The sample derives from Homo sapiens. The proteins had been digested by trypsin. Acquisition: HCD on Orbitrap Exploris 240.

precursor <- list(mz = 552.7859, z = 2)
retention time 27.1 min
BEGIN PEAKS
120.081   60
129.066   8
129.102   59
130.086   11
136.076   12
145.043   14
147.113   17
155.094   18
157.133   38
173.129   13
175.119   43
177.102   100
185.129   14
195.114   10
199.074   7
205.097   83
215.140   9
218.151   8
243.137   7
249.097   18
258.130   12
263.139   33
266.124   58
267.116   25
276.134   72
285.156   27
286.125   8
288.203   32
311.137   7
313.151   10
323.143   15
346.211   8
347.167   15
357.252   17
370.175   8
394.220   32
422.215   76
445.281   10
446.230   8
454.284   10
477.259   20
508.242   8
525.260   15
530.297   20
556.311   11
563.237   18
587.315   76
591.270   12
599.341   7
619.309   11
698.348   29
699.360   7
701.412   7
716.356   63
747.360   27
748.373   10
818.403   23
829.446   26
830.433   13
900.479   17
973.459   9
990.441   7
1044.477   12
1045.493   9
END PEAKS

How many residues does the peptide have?
The peptide is 11 residues long.

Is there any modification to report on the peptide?
No, nothing to report.

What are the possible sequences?
  GFAIEGPSQAK (confidence 0.99)

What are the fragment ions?
177.102,a2
205.097,b2
587.315,y6
276.134,b3
716.356,y7
120.081,immonium F
129.102,y1-H2O
157.133,AI-CO internal
698.348,y7-H2O
285.156,y6-H2O(2+)
829.446,y8
530.297,y5
147.113,y1
900.479,y9
185.129,AI internal
130.086,y1-NH3
313.151,PSQ internal
218.151,y2
346.211,y3
370.175,GPSQ internal